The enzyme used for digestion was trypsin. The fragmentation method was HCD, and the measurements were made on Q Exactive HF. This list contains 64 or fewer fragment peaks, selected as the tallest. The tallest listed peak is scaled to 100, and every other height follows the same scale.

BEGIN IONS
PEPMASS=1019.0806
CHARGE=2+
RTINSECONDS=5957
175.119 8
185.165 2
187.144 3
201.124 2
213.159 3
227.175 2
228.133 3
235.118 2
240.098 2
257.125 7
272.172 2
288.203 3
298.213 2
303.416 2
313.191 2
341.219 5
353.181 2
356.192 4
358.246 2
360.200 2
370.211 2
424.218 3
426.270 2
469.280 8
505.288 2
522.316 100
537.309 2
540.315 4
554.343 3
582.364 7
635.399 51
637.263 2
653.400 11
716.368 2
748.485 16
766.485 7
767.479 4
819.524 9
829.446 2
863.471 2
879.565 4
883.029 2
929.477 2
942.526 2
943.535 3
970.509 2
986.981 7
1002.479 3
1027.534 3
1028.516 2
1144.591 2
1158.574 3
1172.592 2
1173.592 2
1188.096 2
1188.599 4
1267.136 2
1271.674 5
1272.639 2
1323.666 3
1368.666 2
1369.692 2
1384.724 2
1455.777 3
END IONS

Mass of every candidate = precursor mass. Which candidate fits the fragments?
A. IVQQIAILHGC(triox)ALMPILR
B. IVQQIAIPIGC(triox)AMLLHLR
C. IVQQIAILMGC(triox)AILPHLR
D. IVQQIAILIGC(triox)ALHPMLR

IVQQIAILMGC(triox)AILPHLR, candidate C.

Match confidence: strong
Peak assignments: 175.119 -> y1; 185.165 -> a2; 213.159 -> b2; 227.175 -> int IL; 228.133 -> int VQ; 235.118 -> int PH; 257.125 -> int QQ; 288.203 -> y2; 298.213 -> int IAI; 341.219 -> b3; 356.192 -> int VQQ; 370.211 -> int QQI; 426.270 -> int QIAI; 469.280 -> b4; 505.288 -> y4-NH3; 522.316 -> y4; 582.364 -> b5; 635.399 -> y5; 653.400 -> b6; 748.485 -> y6; 766.485 -> b7; 819.524 -> y7; 879.565 -> b8; 970.509 -> y8; 1027.534 -> y9; 1158.574 -> y10; 1271.674 -> y11; 1272.639 -> b12-NH3; 1384.724 -> y12; 1455.777 -> y13